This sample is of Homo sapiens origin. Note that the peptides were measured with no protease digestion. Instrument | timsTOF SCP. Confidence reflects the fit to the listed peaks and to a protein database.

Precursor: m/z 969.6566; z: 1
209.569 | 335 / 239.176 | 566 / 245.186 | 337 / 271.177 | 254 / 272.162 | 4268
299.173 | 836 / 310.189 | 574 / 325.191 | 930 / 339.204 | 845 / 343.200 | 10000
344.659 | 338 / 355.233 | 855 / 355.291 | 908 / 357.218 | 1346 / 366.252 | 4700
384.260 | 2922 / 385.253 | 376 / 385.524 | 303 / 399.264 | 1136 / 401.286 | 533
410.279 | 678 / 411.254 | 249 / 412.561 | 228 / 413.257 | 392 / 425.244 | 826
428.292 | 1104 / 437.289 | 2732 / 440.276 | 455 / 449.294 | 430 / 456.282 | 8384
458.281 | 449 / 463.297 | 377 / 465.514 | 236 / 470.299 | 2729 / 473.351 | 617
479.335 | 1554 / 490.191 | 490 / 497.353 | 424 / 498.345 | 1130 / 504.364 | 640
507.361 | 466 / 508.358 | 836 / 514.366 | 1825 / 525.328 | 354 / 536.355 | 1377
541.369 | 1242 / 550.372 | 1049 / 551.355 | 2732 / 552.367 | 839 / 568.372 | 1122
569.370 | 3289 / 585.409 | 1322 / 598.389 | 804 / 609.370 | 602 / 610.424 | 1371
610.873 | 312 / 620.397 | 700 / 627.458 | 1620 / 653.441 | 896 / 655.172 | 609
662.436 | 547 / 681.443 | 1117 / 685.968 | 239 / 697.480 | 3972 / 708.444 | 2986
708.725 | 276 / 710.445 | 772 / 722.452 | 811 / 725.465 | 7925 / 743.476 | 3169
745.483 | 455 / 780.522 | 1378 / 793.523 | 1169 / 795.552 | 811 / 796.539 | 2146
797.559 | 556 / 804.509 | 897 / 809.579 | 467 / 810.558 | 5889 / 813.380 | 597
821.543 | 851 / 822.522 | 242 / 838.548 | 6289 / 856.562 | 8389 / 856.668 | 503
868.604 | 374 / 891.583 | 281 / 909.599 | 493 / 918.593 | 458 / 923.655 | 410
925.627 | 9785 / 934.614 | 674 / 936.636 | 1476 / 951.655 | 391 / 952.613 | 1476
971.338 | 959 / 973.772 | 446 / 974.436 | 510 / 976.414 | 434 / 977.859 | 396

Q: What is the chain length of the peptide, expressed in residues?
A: The peptide has 9 residues.

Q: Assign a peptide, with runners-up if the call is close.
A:
- TAVALLRLL (0.98)

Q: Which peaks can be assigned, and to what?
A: 245.186 is y2, 272.162 is b3, 325.191 is b4-H2O, 343.200 is b4, 355.233 is int AVAL, 401.286 is y3, 428.292 is a5, 456.282 is b5, 497.353 is y4-NH3, 514.366 is y4, 541.369 is a6, 551.355 is b6-H2O, 552.367 is b6-H2O isotope, 569.370 is b6, 610.424 is y5-NH3, 627.458 is y5, 697.480 is a7, 708.444 is b7-NH3, 725.465 is b7, 780.522 is y7-NH3, 797.559 is y7, 810.558 is a8, 821.543 is b8-NH3, 838.548 is b8, 868.604 is y8, 951.655 is prec-H2O, 952.613 is prec-NH3

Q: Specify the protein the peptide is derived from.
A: Malectin (MLEC, Q14165), residues 10 to 18.